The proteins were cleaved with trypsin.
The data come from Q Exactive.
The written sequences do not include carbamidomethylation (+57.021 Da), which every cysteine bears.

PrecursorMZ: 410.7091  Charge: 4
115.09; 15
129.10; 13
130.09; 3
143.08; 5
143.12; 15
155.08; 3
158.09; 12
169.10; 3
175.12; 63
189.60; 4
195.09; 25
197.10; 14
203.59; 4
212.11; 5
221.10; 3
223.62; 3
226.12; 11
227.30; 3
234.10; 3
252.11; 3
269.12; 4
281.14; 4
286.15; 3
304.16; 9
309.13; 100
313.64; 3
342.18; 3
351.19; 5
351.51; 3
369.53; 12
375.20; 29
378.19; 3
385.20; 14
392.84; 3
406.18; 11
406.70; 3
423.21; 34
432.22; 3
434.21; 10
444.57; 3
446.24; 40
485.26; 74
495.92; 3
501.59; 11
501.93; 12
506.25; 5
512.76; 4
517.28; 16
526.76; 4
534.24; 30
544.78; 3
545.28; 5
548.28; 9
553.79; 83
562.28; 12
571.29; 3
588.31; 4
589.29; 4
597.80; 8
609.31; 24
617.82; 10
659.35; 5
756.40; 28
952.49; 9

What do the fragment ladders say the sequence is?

Neutral mass 1638.807 Da (precursor m/z 410.7091, 4+).

y ladder (C-terminus first), start = water + proton (19.018):
y1 175.12: +156.10 = R
y2 304.16: +129.04 = E
y3 375.20: +71.04 = A
y4 446.24: +71.04 = A
y5 517.28: +71.04 = A
y6 588.31: +71.03 = A
y7 659.35: +71.04 = A
y8 756.40: +97.05 = P
Step from the final y ion to the whole peptide (MH+): 883.41 = a gap of unknown composition

b series, N-terminal end first, starting from the mass of a proton (1.007):
b2 195.09: +194.08 = a gap that fits G + H (order open)
b3 252.11: +57.02 = G
b4 309.13: +57.02 = G
b5 406.18: +97.05 = P
b6 534.24: +128.06 = Q

Across the two ladders, b 534.24 to the complement of y 756.40: 350.18 = a gap of unknown composition

Sequence with mass gaps: <gap 194.08>GGPQ<gap 350.18>PAAAAAER.

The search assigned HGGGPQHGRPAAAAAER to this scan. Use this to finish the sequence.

HG weighs 194.080, for the gap of 194.08.
HGR weighs 350.181, for the gap of 350.18.
Its calculated mass is 1638.809 Da, and the precursor gives 1638.807.

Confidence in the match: very strong, 99%
Peak annotations:
309.13,b4
553.79,y11 2+
485.26,y10 2+
175.12,y1
446.24,y4
534.24,b6
375.20,y3
756.40,y8
195.09,b2
609.31,y12-NH3 2+
517.28,y5
115.09,int(AA-CO)
369.53,y11 3+
562.28,b12 2+
501.93,y16 3+ 13C
158.09,y1-NH3
226.12,int(PQ)
406.18,b5
501.59,y16 3+
617.82,y12 2+
434.21,b9-NH3 2+
304.16,y2
952.49,y10-NH3
597.80,b13 2+
659.35,y7
545.28,y11-NH3 2+
143.08,int(AA)
506.25,a6
269.12,int(GGGP)
203.59,b5 2+
526.76,b11 2+
588.31,y6
281.14,a4
252.11,b3
286.15,y2-H2O
169.10,int(PA)
155.08,int(GP)
351.51,b11 3+
378.19,a5
444.57,y13 3+
223.62,y4 2+
234.10,b3-H2O